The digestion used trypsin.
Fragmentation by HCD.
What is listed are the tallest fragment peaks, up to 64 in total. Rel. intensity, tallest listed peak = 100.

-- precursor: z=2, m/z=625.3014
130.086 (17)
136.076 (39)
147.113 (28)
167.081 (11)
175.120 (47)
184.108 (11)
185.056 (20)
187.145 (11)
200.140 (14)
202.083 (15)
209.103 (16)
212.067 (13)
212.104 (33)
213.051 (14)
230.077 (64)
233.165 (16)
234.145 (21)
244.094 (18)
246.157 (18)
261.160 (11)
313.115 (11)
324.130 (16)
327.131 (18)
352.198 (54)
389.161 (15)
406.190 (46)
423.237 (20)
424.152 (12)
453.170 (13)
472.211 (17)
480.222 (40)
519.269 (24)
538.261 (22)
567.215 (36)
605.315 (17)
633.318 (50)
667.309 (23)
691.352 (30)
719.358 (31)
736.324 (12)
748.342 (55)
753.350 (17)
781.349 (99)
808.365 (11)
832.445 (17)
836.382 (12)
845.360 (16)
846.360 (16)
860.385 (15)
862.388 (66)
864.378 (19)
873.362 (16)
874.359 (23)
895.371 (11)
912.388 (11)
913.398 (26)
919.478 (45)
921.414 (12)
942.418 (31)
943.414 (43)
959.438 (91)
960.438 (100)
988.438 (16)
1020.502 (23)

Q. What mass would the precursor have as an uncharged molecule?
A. By the relation M = (m/z − 1.00728) × 2, M is 1248.588 Da.

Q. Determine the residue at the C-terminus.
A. K, lysine.

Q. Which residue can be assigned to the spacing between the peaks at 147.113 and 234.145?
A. The residue mass of serine (S) is 87.032, which matches the gap of 87.032.

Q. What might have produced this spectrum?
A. DNTSLNEELSK [firm]

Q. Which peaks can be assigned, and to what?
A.
* 147.113 = y(1)
* 234.145 = y(2)
* 605.315 = y(5)
* 719.358 = y(6)
* 832.445 = y(7)
* 919.478 = y(8)
* 230.077 = b(2)
* 130.086 = y(1)-NH3
* 212.067 = b(2)-H2O
* 213.051 = b(2)-NH3
* 313.115 = b(3)-H2O
* 202.083 = a(2)
Probable second peptide in the scan: TLHADENMPNDNIC(+57.02)AR/3 at m/z 624.28, with y(1) 175.120, y(2) 246.157, b(3) 352.198, y(3) 406.190, b(4) 423.237, y(4) 519.269, b(5) 538.261, y(5) 633.318, b(6) 667.309, y(6) 748.342, b(7) 781.349, y(7) 862.388, b(8) 912.388, y(8) 959.438